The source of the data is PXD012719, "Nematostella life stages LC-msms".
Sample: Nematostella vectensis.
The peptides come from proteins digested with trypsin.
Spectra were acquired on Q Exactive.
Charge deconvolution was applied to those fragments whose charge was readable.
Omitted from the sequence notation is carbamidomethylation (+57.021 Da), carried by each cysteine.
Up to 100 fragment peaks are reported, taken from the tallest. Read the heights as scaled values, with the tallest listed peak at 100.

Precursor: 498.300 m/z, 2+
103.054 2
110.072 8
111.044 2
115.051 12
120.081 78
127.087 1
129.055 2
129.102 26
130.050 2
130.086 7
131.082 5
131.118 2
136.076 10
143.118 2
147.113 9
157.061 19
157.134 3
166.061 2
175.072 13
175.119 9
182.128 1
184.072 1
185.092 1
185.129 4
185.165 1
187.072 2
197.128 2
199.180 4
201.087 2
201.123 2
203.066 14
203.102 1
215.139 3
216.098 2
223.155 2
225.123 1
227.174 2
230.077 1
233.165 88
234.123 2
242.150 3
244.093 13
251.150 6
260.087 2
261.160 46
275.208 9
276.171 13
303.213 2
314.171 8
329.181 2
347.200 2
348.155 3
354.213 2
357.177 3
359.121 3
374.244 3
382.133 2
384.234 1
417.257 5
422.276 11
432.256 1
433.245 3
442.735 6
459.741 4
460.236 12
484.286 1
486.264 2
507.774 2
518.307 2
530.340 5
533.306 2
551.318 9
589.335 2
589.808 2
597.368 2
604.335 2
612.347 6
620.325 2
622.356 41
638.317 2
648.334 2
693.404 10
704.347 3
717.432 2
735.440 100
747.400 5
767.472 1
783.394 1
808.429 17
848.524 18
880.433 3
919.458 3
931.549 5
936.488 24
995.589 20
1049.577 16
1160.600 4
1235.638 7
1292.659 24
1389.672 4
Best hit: FLIAEFKK
Confidence: 99%
Chemical formula: C50H78N10O11 | Cleavages seen: 7 of 7 | Protein match: Stress-70 protein, mitochondrial (NEMVEDRAFT_v1g86017, A7RLN7) | Location: 244-251 | Species: Nematostella vectensis
Explained peaks: 735.440 = y6 | 233.165 = a2 | 120.081 = immonium F | 261.160 = b2 | 622.356 = y5 | 129.102 = y1-H2O | 995.589 = precursor | 848.524 = y7 | 276.171 = internal FK | 422.276 = y3 | 147.113 = y1 | 551.318 = y4 | 275.208 = y2 | 314.171 = internal IAE | 130.086 = y1-NH3 | 199.180 = internal LI-CO | 185.129 = internal IA | 348.155 = internal AEF | 157.134 = internal IA-CO | 374.244 = b3 | 201.087 = internal AE | 533.306 = y4-H2O | 227.174 = internal LI | 717.432 = y6-H2O